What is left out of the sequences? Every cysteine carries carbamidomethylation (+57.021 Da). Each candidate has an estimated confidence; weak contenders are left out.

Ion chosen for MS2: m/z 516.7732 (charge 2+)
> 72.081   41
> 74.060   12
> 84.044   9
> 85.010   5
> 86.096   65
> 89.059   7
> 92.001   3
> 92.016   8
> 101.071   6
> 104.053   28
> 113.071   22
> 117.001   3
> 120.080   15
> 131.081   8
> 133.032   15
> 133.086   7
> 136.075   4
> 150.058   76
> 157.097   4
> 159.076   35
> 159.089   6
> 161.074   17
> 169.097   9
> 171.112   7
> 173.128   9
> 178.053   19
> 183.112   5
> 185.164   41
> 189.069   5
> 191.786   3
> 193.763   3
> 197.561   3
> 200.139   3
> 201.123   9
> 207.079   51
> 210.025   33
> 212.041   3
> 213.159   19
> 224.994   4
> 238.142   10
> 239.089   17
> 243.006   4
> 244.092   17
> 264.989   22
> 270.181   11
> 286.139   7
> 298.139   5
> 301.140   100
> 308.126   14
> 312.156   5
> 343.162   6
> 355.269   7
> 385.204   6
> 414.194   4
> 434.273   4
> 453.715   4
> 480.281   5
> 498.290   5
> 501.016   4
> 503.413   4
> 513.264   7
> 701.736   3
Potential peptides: {"IVGLDQVTGM": 0.99}
Modifications: none | Molecular formula: C44H77N11O15S | Calculated monoisotopic mass: 1031.5321 Da | Share of listed intensity explained: 46% | Bonds covered: 6 of 9 | Peptide ends: one end was not made by the enzyme
Assigned peaks: [(150.058, "y1"), (207.079, "y2"), (308.126, "y3"), (213.159, "b2"), (270.181, "b3"), (498.290, "b5"), (189.069, "y2-H2O"), (480.281, "b5-H2O"), (185.164, "a2"), (286.139, "int(GLD)"), (343.162, "int(DQV)"), (385.204, "int(VGLD)"), (414.194, "int(GLDQ)"), (72.081, "imm. V"), (74.060, "imm. T"), (84.044, "imm. Q-NH3"), (86.096, "imm. L/I"), (101.071, "imm. Q"), (104.053, "imm. M")]

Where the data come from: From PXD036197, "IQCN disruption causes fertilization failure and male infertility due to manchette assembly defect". Sample: Mus musculus. The study examines how loss of the IQ-motif protein IQCN causes sperm head defects and fertilization failure. Calmodulin was immunoprecipitated from testes of wild-type and Iqcn knockout mice (two per group) and co-precipitated proteins were quantified label-free by LC-MS to find calmodulin-binding proteins altered by IQCN loss. Proteins were subjected to digestion with trypsin. MS used: Q Exactive HF. Where isotope peaks gave a fragment's charge, it was converted to its singly charged m/z.